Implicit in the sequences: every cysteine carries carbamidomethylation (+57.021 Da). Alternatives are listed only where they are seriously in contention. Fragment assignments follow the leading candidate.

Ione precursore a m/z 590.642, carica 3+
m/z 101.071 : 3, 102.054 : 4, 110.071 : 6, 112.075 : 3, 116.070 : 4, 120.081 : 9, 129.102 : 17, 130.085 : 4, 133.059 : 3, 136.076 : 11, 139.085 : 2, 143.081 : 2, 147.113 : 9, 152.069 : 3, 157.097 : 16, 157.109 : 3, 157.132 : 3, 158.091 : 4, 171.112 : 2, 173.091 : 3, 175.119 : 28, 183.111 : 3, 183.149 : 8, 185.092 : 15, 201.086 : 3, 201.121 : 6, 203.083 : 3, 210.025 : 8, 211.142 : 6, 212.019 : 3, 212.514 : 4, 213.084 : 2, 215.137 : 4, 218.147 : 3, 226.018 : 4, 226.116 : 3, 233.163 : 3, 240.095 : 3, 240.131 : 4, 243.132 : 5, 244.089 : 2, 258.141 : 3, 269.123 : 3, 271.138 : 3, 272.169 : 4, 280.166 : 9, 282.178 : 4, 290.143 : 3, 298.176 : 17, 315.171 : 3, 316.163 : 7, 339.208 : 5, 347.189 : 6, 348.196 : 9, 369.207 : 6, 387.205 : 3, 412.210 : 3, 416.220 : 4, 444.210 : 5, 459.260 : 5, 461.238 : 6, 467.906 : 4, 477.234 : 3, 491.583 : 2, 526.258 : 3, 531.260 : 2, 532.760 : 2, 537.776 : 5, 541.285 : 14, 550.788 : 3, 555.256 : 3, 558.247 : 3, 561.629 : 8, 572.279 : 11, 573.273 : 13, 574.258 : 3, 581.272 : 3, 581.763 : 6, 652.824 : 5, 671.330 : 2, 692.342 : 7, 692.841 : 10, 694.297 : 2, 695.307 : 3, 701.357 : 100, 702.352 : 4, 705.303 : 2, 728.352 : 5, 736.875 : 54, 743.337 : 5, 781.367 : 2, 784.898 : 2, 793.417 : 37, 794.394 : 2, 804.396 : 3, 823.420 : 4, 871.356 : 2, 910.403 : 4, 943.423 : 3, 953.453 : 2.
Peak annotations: imm E at 102.054, a2 at 157.097, y1-H2O at 157.109, y1-NH3 at 158.091, y1 at 175.119, internal PL-CO at 183.149, b2 at 185.092, internal PL at 211.142, b3-H2O at 280.166, internal PLA at 282.178, b3 at 298.176, b4 at 369.207, y7²⁺ at 416.220, y4 at 459.260, b9-H2O²⁺ at 461.238, y13³⁺ at 491.583, y9²⁺ at 537.776, y15³⁺ at 561.629, y11²⁺ at 652.824, y12-H2O²⁺ at 692.342, y12-NH3²⁺ at 692.841, y12²⁺ at 701.357, y13-NH3²⁺ at 728.352, y13²⁺ at 736.875, y14-NH3²⁺ at 784.898, y14²⁺ at 793.417
Candidate sequences:
- SPLAPTEKDRTDANVR: 0.99
Share of listed intensity explained: 54% | Bonds covered: 9 of 15 | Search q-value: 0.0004 | Source protein: MKIAA0205 protein (Lpgat1, Q6A0A4) | Location: 44-59 | Residues the ladder does not order: T6-E7, K8-D9, R10-D12, A13-V15

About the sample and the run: The sample was obtained from Mus musculus. Sample details: genotype: wild type; material: intestine; extract: integral membrane fraction (carbonate-extracted); time: adult. Proteins were proteolysed with trypsin.